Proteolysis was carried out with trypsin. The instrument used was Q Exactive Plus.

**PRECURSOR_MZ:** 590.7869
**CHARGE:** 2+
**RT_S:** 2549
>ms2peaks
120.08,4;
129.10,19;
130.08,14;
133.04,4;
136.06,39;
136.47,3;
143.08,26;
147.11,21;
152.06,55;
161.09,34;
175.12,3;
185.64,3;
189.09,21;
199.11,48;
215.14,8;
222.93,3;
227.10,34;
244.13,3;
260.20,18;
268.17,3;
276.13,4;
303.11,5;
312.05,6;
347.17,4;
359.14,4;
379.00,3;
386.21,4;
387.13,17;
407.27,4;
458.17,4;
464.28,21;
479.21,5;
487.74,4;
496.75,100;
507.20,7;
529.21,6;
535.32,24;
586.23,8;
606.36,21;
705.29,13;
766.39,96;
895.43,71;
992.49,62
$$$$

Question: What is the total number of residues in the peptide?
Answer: 11 amino acid residues.

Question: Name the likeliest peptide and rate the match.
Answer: STPEC[Carbamidomethyl]AAGFLK
Assignment confidence: 99%
Close rivals: -

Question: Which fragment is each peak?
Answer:
Imm-F: 120.08
y(1)-18: 129.10
y(1)-17: 130.08
Imm-C(cam): 133.04
internal AA: 143.08
y(1): 147.11
a(2): 161.09
b(2): 189.09
internal TP: 199.11
internal PE: 227.10
y(2): 260.20
y(5)^2+: 268.17
internal AGF: 276.13
internal C[Carbamidomethyl]AA: 303.11
internal PEC[Carbamidomethyl]: 387.13
y(3): 407.27
internal PEC[Carbamidomethyl]A: 458.17
y(4): 464.28
y(9)-18^2+: 487.74
y(9)^2+: 496.75
internal PEC[Carbamidomethyl]AA: 529.21
y(5): 535.32
internal PEC[Carbamidomethyl]AAG: 586.23
y(6): 606.36
y(7): 766.39
y(8): 895.43
y(9): 992.49

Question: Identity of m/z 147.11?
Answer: m/z 147.11, ion y(1), the last residue (K), charge 1+.